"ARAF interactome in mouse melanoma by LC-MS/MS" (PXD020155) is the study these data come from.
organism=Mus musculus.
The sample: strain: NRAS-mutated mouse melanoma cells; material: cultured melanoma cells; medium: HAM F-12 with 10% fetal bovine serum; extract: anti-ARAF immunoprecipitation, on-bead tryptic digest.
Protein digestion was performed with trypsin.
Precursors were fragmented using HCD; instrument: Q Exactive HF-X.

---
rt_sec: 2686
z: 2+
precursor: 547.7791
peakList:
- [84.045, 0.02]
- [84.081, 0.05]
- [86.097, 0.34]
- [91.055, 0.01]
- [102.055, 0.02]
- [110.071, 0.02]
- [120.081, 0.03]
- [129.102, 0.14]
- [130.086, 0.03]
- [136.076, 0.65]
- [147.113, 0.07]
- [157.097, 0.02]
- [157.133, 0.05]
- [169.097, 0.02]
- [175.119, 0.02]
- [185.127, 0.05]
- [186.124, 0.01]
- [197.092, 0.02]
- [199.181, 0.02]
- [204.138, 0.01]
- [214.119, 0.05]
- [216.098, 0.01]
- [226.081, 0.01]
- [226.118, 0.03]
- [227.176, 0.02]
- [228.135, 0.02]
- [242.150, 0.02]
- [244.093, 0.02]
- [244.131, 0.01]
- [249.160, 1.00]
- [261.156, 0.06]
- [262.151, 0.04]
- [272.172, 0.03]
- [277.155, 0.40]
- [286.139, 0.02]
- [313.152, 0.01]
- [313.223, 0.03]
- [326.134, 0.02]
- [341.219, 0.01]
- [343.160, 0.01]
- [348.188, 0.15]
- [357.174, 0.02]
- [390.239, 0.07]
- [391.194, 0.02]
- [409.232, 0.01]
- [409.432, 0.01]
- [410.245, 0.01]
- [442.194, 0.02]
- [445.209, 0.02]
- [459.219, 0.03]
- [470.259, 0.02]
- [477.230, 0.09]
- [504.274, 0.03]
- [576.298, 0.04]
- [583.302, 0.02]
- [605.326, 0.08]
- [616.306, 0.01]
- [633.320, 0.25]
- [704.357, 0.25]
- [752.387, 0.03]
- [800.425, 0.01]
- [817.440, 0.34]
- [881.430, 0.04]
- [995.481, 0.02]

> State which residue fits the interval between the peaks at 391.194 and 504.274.
Between the peaks lies a gap of 113.080, matching leucine or isoleucine (L/I), for which the residue mass is 113.084.

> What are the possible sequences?
1. VNEFTLESR: 0.99

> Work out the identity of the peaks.
y1 +R 175.119, y2 +S 262.151, y3 +E 391.194, y4 +L 504.274, y5 +T 605.326, y6 +F 752.387, y7 +E 881.430, y8 +N 995.481, b2 +VN 214.119, b3 +E 343.160, b6 +FTL 704.357, y4-NH3²⁺ 244.131, b2-NH3 197.092, b3-NH3 326.134, a2 186.124, immonium E-H2O 84.045, immonium L/I 86.097, immonium E 102.055, immonium F 120.081